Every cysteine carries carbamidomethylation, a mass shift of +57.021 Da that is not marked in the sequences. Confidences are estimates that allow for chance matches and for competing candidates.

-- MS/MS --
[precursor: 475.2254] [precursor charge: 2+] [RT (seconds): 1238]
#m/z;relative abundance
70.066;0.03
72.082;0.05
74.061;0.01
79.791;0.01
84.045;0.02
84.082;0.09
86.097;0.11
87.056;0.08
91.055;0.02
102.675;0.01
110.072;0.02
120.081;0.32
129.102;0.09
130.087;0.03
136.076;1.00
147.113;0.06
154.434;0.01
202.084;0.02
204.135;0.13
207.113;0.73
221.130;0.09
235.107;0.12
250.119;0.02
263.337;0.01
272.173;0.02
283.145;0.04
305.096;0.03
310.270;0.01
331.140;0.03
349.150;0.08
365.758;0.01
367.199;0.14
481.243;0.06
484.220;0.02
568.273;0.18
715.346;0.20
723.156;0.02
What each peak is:
immonium K-NH3: 84.082
immonium N: 87.056
immonium F: 120.081
y1-H2O: 129.102
y1-NH3: 130.087
immonium Y: 136.076
y1: 147.113
int. SN: 202.084
y2: 204.135
a2: 207.113
b2: 235.107
int. FSN-H2O: 331.140
int. FSN: 349.150
y3: 367.199
y4: 481.243
y5: 568.273
y6: 715.346
First choice: AYFSNYGK
Confidence: near certain, 99%
Chemical formula: C45H60N10O13
Calculated mass: 948.4341 Da
Bond coverage: 6 of 7
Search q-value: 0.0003
Protein match: Uncharacterized protein (SMACR_01351, A0A8S8ZR45)

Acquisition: The sample comes from Sordaria macrospora. Recorded for this sample: genotype: wild type; medium: SWG medium. The sample was digested using trypsin. Fragmentation was carried out by HCD, with Q Exactive HF as the instrument.